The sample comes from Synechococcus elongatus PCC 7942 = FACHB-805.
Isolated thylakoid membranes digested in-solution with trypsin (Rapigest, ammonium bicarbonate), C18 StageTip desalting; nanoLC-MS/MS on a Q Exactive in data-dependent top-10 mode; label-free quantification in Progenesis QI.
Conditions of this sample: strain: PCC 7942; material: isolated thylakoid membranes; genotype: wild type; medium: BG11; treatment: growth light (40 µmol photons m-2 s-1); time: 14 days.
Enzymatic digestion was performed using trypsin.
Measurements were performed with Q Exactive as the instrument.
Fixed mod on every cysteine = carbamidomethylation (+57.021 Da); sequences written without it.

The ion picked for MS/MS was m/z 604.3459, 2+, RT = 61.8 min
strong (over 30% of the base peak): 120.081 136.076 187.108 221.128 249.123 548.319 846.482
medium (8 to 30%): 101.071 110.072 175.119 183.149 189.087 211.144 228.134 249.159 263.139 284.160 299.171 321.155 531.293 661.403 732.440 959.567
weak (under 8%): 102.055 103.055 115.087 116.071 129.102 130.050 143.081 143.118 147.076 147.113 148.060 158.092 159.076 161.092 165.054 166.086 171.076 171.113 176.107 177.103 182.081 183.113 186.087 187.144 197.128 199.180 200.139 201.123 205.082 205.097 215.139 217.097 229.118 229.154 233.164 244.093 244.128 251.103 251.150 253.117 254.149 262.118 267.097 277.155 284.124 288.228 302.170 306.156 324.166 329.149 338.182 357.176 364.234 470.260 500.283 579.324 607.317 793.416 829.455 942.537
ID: TFINALPIYR - 99%
PTMs: none
Error: +1.0 ppm
Share of listed intensity explained: 60%
Cleavages seen: 7 of 9
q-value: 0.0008
Identified fragments: y1 (175.12), y2 (338.18), y4 (548.32), y5 (661.40), y6 (732.44), y7 (846.48), y8 (959.57), b2 (249.12), y1-NH3 (158.09), y2-NH3 (321.16), y4-NH3 (531.29), y7-NH3 (829.46), y8-NH3 (942.54), a2 (221.13), LP-CO internal (183.15), NA internal (186.09), IN-CO internal (200.14), LP internal (211.14), IN internal (228.13), IY-CO internal (249.16), IY internal (277.16), INA internal (299.17), imm F (120.08), imm Y (136.08)